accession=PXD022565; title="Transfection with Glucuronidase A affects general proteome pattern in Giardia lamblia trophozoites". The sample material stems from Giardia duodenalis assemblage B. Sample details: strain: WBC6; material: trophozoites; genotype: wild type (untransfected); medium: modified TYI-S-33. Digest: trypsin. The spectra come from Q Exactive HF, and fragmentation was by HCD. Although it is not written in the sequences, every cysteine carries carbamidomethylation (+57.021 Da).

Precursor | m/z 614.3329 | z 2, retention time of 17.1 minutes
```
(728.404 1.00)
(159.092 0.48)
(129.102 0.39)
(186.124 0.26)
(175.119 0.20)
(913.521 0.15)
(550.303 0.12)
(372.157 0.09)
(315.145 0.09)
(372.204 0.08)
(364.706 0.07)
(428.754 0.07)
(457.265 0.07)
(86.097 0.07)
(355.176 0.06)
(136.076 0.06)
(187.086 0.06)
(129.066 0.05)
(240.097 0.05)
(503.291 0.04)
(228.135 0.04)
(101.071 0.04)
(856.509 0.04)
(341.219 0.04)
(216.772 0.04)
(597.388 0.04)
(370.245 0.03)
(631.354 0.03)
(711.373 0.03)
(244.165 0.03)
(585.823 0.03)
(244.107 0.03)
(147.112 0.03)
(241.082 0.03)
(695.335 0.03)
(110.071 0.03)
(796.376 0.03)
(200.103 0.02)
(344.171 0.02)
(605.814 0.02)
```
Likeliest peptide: GAWGKPQGTVAR [high]
Monoisotopic mass: 1226.6520 Da
Precursor error: -0.6 ppm
Bond coverage: 8 of 11
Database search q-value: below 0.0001
Protein: LSU ribosomal protein L10AE (QR46_4208, A0A132NP80)
Location: 117-128
Protein's organism: Giardia duodenalis
Order not shown by the fragments: G8-A11
Annotated peaks: a2 (101.07) | b2 (129.07) | imm. W (159.09) | y1 (175.12) | internal-GK (186.12) | internal-WG (244.11) | b3 (315.15) | y7++ (364.71) | internal-WGK (372.20) | y8++ (428.75) | y9++ (457.27) | y5 (503.29) | y10++ (550.30) | y11++ (585.82) | precursor-NH3++ (605.81) | y6 (631.35) | y7-NH3 (711.37) | y7 (728.40) | y9 (913.52)